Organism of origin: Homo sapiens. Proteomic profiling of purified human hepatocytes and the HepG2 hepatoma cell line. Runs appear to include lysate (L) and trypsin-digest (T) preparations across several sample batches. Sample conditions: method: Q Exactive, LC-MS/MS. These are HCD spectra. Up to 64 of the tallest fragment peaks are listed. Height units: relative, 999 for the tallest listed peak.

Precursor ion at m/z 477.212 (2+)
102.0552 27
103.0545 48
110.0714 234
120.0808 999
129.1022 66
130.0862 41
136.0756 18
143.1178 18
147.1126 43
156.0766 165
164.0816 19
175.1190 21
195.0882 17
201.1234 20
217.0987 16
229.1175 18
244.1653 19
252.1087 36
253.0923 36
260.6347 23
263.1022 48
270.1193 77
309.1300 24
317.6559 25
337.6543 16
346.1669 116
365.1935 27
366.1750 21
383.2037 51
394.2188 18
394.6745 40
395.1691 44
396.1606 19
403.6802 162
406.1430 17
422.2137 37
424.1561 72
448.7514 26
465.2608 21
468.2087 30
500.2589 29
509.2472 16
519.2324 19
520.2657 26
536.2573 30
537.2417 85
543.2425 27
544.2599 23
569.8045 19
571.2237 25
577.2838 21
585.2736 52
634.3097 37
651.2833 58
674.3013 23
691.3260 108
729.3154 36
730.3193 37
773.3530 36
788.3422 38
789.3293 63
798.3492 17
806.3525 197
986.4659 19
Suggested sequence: FN[Deamidated]GGGHINH (90%)
PTMs: deamidation on N2
Elemental formula: C41H56N14O13
Intensity explained: 71%
Bond coverage: 8 of 8
Taxon: Homo sapiens
Observed mass: 952.409 Da
Order not fixed by the main ion series: none
Interpreted peaks:
102.0552 27 unassigned
103.0545 48 unassigned
110.0714 234 H immonium
120.0808 999 F immonium
129.1022 66 unassigned
130.0862 41 unassigned
136.0756 18 unassigned
143.1178 18 unassigned
147.1126 43 unassigned
156.0766 165 y_1
164.0816 19 unassigned
175.1190 21 unassigned
195.0882 17 internal-GH
201.1234 20 unassigned
217.0987 16 unassigned
229.1175 18 unassigned
244.1653 19 unassigned
252.1087 36 y_2-H2O
253.0923 36 y_2-NH3
260.6347 23 y_4++
263.1022 48 b_2
270.1193 77 y_2
309.1300 24 internal-GGGH
317.6559 25 y_6++
337.6543 16 y_7-NH3++
346.1669 116 y_7++
365.1935 27 y_3-H2O
366.1750 21 y_3-NH3
383.2037 51 y_3
394.2188 18 unassigned
394.6745 40 unassigned
395.1691 44 y_8-NH3++
396.1606 19 unassigned
403.6802 162 y_8++
406.1430 17 unassigned
422.2137 37 internal-GHIN
424.1561 72 unassigned
448.7514 26 unassigned
465.2608 21 unassigned
468.2087 30 p-H2O++
500.2589 29 unassigned
509.2472 16 unassigned
519.2324 19 unassigned
520.2657 26 y_4
536.2573 30 unassigned
537.2417 85 unassigned
543.2425 27 unassigned
544.2599 23 unassigned
569.8045 19 unassigned
571.2237 25 b_6
577.2838 21 y_5
585.2736 52 unassigned
634.3097 37 y_6
651.2833 58 unassigned
674.3013 23 y_7-NH3
691.3260 108 y_7
729.3154 36 unassigned
730.3193 37 unassigned
773.3530 36 unassigned
788.3422 38 unassigned
789.3293 63 y_8-NH3
798.3492 17 b_8
806.3525 197 y_8
986.4659 19 unassigned